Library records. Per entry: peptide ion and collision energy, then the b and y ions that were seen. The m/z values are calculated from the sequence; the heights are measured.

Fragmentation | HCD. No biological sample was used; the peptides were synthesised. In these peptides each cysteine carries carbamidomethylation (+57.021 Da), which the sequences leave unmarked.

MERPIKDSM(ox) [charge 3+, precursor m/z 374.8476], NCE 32
166.0532;1.00 "y(1)"
253.0853;0.53 "y(2)"
261.0904;0.06 "b(2)"
353.6756;0.10 "y(6)++"
368.1122;0.06 "y(3)"
417.1915;0.18 "b(3)"
431.7262;0.43 "y(7)++"
435.7287;0.08 "b(7)++"
496.2475;0.88 "y(8)++"
514.2442;0.09 "b(4)"
609.2913;0.13 "y(5)"
627.3283;0.07 "b(5)"
706.3440;0.31 "y(6)"
755.4233;0.05 "b(6)"

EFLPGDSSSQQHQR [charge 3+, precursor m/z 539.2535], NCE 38
175.1190;0.45 "y(1)"
277.1183;0.78 "b(2)"
303.1775;0.50 "y(2)"
392.1964;0.11 "y(6)++"
435.7125;0.17 "y(7)++"
440.2365;0.58 "y(3)"
479.2285;0.36 "y(8)++"
536.7419;0.17 "y(9)++"
565.2527;0.60 "y(10)++"
568.2950;0.49 "y(4)"
613.7791;1.00 "y(11)++"
696.3536;0.29 "y(5)"
783.3856;0.54 "y(6)"
870.4177;0.46 "y(7)"
957.4497;0.46 "y(8)"
1072.4767;0.22 "y(9)"
1129.4980;0.65 "y(10)"

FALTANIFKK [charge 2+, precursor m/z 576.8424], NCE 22
147.1128;0.14 "y(1)"
219.1128;0.68 "b(2)"
275.2078;0.07 "y(2)"
332.1969;0.23 "b(3)"
411.2476;0.03 "y(7)++"
422.2762;0.07 "y(3)"
433.2445;0.10 "b(4)"
467.7896;1.00 "y(8)++"
503.3082;0.31 "y(9)++"
504.2816;0.03 "b(5)"
535.3602;0.03 "y(4)"
618.3246;0.02 "b(6)"
649.4032;0.14 "y(5)"
720.4403;0.32 "y(6)"
731.4086;0.05 "b(7)"
821.4880;0.65 "y(7)"
878.4771;0.09 "b(8)"
934.5720;0.52 "y(8)"
1005.6091;0.06 "y(9)"
1006.5720;0.08 "b(9)"

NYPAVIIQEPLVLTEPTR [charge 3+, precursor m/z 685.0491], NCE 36
175.1190;0.69 "y(1)"
278.1135;0.20 "b(2)"
373.2194;0.56 "y(3)"
375.1663;0.15 "b(3)"
603.3097;0.20 "y(5)"
658.3559;0.14 "b(6)"
698.3958;1.00 "y(12)++"
716.3937;0.44 "y(6)"
815.4622;0.32 "y(7)"
928.5462;0.13 "y(8)"
1025.5990;0.57 "y(9)"
1154.6416;0.17 "y(10)"
1282.7002;0.13 "y(11)"

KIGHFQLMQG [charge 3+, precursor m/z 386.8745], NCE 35
204.0979;0.04 "y(2)"
218.6370;0.01 "b(4)++"
242.1863;0.03 "b(2)"
292.1712;0.15 "b(5)++"
299.2078;0.01 "b(3)"
356.2005;1.00 "b(6)++"
412.7425;0.48 "b(7)++"
436.2667;0.14 "b(4)"
478.2628;0.02 "b(8)++"
711.3937;0.21 "b(6)"
824.4777;0.12 "b(7)"
955.5182;0.01 "b(8)"

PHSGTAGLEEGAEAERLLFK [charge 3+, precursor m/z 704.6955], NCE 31
147.1128;0.27 "y(1)"
235.1190;1.00 "b(2)"
294.1812;0.26 "y(2)"
322.1510;0.05 "b(3)"
338.7289;0.04 "y(5)++"
407.2653;0.04 "y(3)"
425.7063;0.06 "b(9)++"
438.7687;0.03 "y(7)++"
490.2276;0.04 "b(10)++"
503.2900;0.04 "y(8)++"
518.7383;0.07 "b(11)++"
551.2573;0.03 "b(6)"
567.3193;0.10 "y(10)++"
608.2787;0.09 "b(7)"
631.8406;0.08 "y(11)++"
696.3619;0.14 "y(12)++"
721.3628;0.12 "b(8)"
781.4147;0.09 "y(14)++"
796.8686;0.05 "b(16)++"
805.4930;0.05 "y(6)"
816.9332;0.07 "y(15)++"
850.4053;0.09 "b(9)"
853.4106;0.08 "b(17)++"
876.5302;0.18 "y(7)"
895.9678;0.19 "y(17)++"
909.9527;0.13 "b(18)++"
939.4838;0.65 "y(18)++"
983.4869;0.09 "b(19)++"
1005.5728;0.10 "y(8)"
1008.0132;0.08 "y(19)++"
1262.6740;0.06 "y(11)"
1391.7166;0.06 "y(12)"

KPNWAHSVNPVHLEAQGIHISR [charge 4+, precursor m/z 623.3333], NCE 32
175.1190;0.25 "y(1)"
226.1550;0.12 "b(2)"
256.6506;0.25 "y(4)++"
262.1510;0.15 "y(2)"
341.7034;0.08 "y(6)++"
367.6903;0.23 "b(6)++"
375.2350;0.18 "y(3)"
411.2063;0.30 "b(7)++"
420.8984;0.22 "y(11)+++"
441.2512;0.09 "y(8)++"
460.7405;0.10 "b(8)++"
486.2722;0.12 "y(13)+++"
505.7725;0.10 "y(9)++"
512.2939;0.50 "y(4)"
517.7620;0.48 "b(9)++"
526.2772;0.08 "b(4)"
537.2793;0.10 "b(14)+++"
562.3146;0.17 "y(10)++"
566.2883;0.42 "b(10)++"
597.3143;0.16 "b(5)"
615.8226;0.25 "b(11)++"
622.6517;0.13 "b(17)+++"
630.8440;1.00 "y(11)++"
632.0062;0.07 "y(17)+++"
655.6853;0.10 "y(18)+++"
682.3995;0.43 "y(6)"
684.3520;0.24 "b(12)++"
706.0327;0.08 "b(19)+++"
728.9046;0.35 "y(13)++"
734.3733;0.15 "b(6)"
755.7260;0.10 "y(20)+++"
785.9261;0.25 "y(14)++"
788.0770;0.22 "y(21)+++"
810.4581;0.20 "y(7)"
821.4053;0.09 "b(7)"
840.9339;0.12 "b(15)++"
878.9763;0.09 "y(16)++"
881.4952;0.31 "y(8)"
920.4737;0.10 "b(8)"
933.4739;0.18 "b(17)++"
947.5057;0.14 "y(17)++"
983.0243;0.07 "y(18)++"
1010.5378;0.48 "y(9)"
1034.5166;0.16 "b(9)"
1123.6218;0.28 "y(10)"
1230.6378;0.09 "b(11)"
1260.6808;0.14 "y(11)"

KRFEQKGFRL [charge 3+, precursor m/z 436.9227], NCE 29
132.1019;0.01 "y(1)"
281.1608;0.03 "b(4)++"
285.2033;0.02 "b(2)"
288.2030;0.01 "y(2)"
310.6976;0.07 "y(5)++"
345.1901;0.02 "b(5)++"
374.7269;0.05 "y(6)++"
409.2376;0.21 "b(6)++"
432.2718;0.02 "b(3)"
435.2714;0.10 "y(3)"
437.7483;0.04 "b(7)++"
492.2929;1.00 "y(4)"
512.7823;0.02 "y(8)++"
561.3143;0.26 "b(4)"
590.8329;0.07 "y(9)++"
620.3879;0.23 "y(5)"
689.3729;0.21 "b(5)"
748.4464;0.02 "y(6)"

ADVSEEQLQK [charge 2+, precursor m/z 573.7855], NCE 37
147.1128;0.19 "y(1)"
187.0713;0.44 "b(2)"
275.1714;0.28 "y(2)"
286.1397;0.11 "b(3)"
373.1718;0.04 "b(4)"
388.2554;0.31 "y(3)"
431.2193;0.01 "y(7)++"
502.2144;0.01 "b(5)"
516.3140;0.17 "y(4)"
631.2570;0.02 "b(6)"
645.3566;0.30 "y(5)"
759.3156;0.01 "b(7)"
774.3992;0.30 "y(6)"
861.4312;1.00 "y(7)"
872.3996;0.01 "b(8)"
960.4996;0.13 "y(8)"
1075.5266;0.04 "y(9)"